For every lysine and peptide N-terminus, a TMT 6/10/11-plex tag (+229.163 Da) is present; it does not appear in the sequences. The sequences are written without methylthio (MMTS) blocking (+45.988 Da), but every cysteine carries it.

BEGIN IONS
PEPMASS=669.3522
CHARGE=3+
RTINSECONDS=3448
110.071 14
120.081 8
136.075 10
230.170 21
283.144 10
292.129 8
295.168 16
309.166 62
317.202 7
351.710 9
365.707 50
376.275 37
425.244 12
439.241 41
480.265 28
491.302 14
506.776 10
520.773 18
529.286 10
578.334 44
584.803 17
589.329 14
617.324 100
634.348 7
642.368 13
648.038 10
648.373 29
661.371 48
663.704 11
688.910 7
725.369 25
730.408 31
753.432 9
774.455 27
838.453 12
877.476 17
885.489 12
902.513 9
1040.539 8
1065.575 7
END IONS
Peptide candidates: {"SYHIFYQIM[Oxidation]SN[Deamidated]K": "99%"}
Mods: oxidation on M9 and deamidation on N11 | Calculated monoisotopic mass: 2005.0385 Da | Precursor mass error: -1.8 ppm | Cleavages seen: 11 of 11 | Residues the ladder does not order: none
Peak assignments: b3 at 617.324, b3²⁺ at 309.166, b4²⁺ at 365.707, y4-CH4SO at 661.371, y3 at 578.334, b5²⁺ at 439.241, y1 at 376.275, b4 at 730.408, b2 at 480.265, y5-CH4SO at 774.455, y4 at 725.369, intact tag at 230.170, b6²⁺ at 520.773, b7²⁺ at 584.803, b5 at 877.476, a3 at 589.329, y2 at 491.302, immonium H at 110.071, y5 at 838.453, immonium Y at 136.075, y6-CH4SO at 902.513, internal YQ at 292.129, immonium F at 120.081, b6 at 1040.539, y7-CH4SO at 1065.575, b1 at 317.202

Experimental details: This one is from Mus musculus. Experimental condition: strain: C57BL/6J; material: quadriceps muscle; extract: TiO2 phosphopeptide enrichment (acetyl-lysine flow-through); sex: female; mixed groups: young, aged, aged + Corylin, pooled reference. Proteins were digested with trypsin. MS used: Orbitrap Fusion Lumos.